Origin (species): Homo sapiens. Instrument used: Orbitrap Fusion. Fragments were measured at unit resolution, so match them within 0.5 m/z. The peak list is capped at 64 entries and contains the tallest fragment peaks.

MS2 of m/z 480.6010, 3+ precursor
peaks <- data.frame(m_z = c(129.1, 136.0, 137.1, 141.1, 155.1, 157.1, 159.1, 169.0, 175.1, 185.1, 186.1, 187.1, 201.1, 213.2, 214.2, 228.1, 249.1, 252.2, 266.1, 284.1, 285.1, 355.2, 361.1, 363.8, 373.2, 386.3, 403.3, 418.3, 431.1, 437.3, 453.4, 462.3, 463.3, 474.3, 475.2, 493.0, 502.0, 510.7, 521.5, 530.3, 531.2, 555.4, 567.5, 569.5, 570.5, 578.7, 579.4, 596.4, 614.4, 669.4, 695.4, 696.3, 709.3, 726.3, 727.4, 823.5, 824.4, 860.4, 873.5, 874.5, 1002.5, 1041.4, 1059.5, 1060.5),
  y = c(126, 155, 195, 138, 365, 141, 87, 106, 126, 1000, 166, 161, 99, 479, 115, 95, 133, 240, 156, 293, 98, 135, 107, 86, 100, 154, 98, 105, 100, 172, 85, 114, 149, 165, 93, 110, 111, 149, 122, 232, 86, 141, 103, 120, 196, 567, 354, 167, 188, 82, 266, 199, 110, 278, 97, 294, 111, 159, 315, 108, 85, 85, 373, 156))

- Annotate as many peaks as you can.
  y1-18	137.1
y1	155.1
a2	185.1
b2	213.2
y2	252.2
b3-18	266.1
b3 or b6^2+	284.1
y6^2+	363.8
b8^2+ or y10^3+	386.3
y3	418.3
y7^2+	437.3
y8^2+	502.0
y9^2+	530.3
y4	555.4
y10^2+	578.7
y11^2+	614.4
y5	669.4
y6-17	709.3
y6	726.3
y6 isotope	727.4
y7	873.5
y7 isotope	874.5
y8	1002.5
y9	1059.5
y9 isotope	1060.5

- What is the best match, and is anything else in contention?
  1. VLAPGEFGNHR[+10.0083]PK[+8.0142] 0.99

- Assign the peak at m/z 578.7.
  m/z: 578.7 | Ion: y10^2+ | Description: the last 10 residues (PGEFGNHRPK), charge 2+

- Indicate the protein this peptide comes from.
  BMP-2-inducible protein kinase (BMP2K, Q9NSY1), residues 398 to 410.

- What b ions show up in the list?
  b2.